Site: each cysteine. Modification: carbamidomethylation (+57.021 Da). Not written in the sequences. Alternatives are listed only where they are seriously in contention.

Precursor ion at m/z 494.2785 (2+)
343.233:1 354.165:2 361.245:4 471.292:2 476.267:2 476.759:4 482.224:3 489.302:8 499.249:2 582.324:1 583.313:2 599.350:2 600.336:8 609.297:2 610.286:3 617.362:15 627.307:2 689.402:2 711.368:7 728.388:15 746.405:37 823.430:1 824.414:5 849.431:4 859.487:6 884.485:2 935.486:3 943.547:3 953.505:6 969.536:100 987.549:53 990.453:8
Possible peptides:
  QIEQQK(hib)K, 90%
Mods: hydroxyisobutyrylation on K6 | Elemental formula: C42H74N12O15 | Precursor error: +2.8 ppm | Intensity explained: 54% | Cleavages seen: 5 of 6 | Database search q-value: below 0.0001 | Order taken from the database: K6-K7
Peak annotations: 361.245 y2, 489.302 y3, 617.362 y4, 746.405 y5, 859.487 y6, 499.249 b4, 627.307 b5, 343.233 y2-H2O, 471.292 y3-H2O, 599.350 y4-H2O, 600.336 y4-NH3, 728.388 y5-H2O, 354.165 b3-NH3, 482.224 b4-NH3, 609.297 b5-H2O, 610.286 b5-NH3, 823.430 b6-H2O, 824.414 b6-NH3, 987.549 p

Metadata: Taxonomy: Mus musculus. Recorded for this sample: material: kidney. Enzyme: trypsin. Mass spectrometer: timsTOF Pro. Charge deconvolution was applied to those fragments whose charge was readable.